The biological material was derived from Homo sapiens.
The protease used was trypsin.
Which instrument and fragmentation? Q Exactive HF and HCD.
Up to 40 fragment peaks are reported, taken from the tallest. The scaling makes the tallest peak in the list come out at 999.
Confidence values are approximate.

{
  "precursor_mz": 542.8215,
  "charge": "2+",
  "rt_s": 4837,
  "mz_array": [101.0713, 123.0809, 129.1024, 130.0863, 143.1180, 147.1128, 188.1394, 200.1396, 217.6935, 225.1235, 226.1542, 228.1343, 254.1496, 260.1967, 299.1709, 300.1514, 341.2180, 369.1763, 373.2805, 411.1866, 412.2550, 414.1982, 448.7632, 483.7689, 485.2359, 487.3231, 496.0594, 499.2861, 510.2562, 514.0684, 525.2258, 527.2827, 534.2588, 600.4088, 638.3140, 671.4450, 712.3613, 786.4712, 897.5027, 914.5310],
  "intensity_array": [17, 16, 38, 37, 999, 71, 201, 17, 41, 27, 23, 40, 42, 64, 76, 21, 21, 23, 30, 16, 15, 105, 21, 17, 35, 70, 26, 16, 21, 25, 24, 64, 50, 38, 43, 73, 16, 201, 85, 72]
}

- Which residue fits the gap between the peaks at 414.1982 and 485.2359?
  Delta = 71.0377; match: alanine (A) (residue mass 71.0371).

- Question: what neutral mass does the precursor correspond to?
  That works out to 1083.628 Da: (m/z − 1.00728) × 2.

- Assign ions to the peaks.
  {"y1": 147.1128, "y2": 260.1967, "y3": 373.2805, "y4": 487.3231, "y5": 600.4088, "y6": 671.4450, "y7": 786.4712, "y8": 914.5310, "b2": 299.1709, "b3": 414.1982, "b4": 485.2359, "b6": 712.3613, "y1-H2O": 129.1024, "y1-NH3": 130.0863, "y8-NH3": 897.5027, "y8-H2O++": 448.7632, "a1": 143.1180, "IN-CO internal": 200.1396, "IN internal": 228.1343, "INI internal": 341.2180, "AINI internal": 412.2550, "Q immonium": 101.0713}

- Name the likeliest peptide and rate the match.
    (cam)-LQDAINILK [90%]

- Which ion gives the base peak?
  mz=143.1180; ion=a1; description=the first residue (L), charge 1+, minus CO